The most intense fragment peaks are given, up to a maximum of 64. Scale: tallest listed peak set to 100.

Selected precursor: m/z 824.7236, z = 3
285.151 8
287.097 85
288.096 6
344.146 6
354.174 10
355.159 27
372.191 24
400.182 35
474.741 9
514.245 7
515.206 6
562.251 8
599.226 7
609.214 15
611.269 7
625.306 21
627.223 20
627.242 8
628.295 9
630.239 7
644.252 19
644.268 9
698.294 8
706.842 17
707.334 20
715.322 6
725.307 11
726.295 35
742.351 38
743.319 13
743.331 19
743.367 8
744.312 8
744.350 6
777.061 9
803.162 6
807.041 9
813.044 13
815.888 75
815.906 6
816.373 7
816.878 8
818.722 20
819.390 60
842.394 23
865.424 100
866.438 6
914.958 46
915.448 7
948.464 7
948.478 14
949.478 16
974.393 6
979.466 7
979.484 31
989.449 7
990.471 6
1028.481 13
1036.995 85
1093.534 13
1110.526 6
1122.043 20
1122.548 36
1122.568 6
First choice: DNGIDEVVFAYSDVPHAEVMHK [99%]
Modified residues: none; Chemical formula: C109H162N28O36S; Precursor error: +2.5 ppm; Protein: GTPase (NEF87_004676, A0ABY6I0P9); Residues: 80-101
Assigned peaks:
- 948.478: y8+
- 474.741: y8++
- 625.306: y11++
- 706.842: y12++
- 742.351: y13++
- 815.888: y14++
- 865.424: y15++
- 914.958: y16++
- 979.484: y17++
- 1036.995: y18++
- 1093.534: y19++
- 1122.043: y20++
- 287.097: b3+
- 400.182: b4+
- 515.206: b5+
- 644.252: b6+
- 743.319: b7+
- 842.394: b8+
- 989.449: b9+
- 1028.481: y18-NH3++
- 627.223: b6-NH3+
- 725.307: b7-H2O+
- 726.295: b7-NH3+
- 372.191: a4+
- 715.322: a7+
- 818.722: parent-H2O+++
- 344.146: internal DEV
- 949.478: y8+ isotope
- 1122.548: y20++ isotope

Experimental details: Species: Candidatus Lokiarchaeum ossiferum. The sample: material: formaldehyde-crosslinked cell lysate; treatment: IgG beads (control); extract: immunoprecipitation, on-bead digest. Enzyme used for proteolysis: trypsin. Analysis was carried out on timsTOF HT.